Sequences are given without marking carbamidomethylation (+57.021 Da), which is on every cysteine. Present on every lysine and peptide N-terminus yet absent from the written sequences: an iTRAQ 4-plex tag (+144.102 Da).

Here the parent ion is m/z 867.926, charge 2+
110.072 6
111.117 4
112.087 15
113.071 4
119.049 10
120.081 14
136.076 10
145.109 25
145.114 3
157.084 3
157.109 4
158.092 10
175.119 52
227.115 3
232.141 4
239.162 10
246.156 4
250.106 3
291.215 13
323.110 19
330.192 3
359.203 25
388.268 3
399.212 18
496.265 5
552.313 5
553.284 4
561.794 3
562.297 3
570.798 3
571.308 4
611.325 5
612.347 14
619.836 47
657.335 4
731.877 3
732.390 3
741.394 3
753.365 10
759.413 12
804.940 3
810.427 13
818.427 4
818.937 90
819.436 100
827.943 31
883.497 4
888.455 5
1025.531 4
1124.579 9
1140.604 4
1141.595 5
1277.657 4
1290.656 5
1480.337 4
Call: ANS[Phospho]PPREFPPATAR
Est. probability: 99%
Mods: phosphorylation on S3; Formula: C70[13C]3H116N22[15N]O24P; Calculated mass: 1733.8372 Da; Protein's organism: Mus musculus; Observed mass: 1733.837 Da
Annotated peaks: 112.09 (imm. R-NH3), 120.08 (imm. F), 145.11 (whole tag), 157.11 (y1-H2O), 158.09 (y1-NH3), 175.12 (y1), 246.16 (y2), 330.19 (b2), 399.21 (b3-H3PO4), 496.27 (b4-H3PO4), 561.79 (b9-H3PO4^2+), 562.30 (y10-H2O^2+), 571.31 (y10^2+), 611.33 (y11-NH3^2+), 612.35 (y6), 619.84 (y11^2+), 731.88 (b13-H3PO4^2+), 741.39 (y7-H2O), 759.41 (y7), 818.94 (precursor-H3PO4^2+), 819.44 (precursor-H3PO4^2+ M+1), 888.46 (y8), 1025.53 (b8-H3PO4), 1124.58 (y10-NH3), 1141.60 (y10), 1290.66 (b11-H3PO4)

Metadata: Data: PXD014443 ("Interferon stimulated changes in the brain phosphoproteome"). This sample is of Mus musculus origin. Experimental condition: material: primary astrocytes; extract: singly phosphorylated peptides; fraction: 2. Proteins were cut into peptides with trypsin. Data were collected on Q Exactive.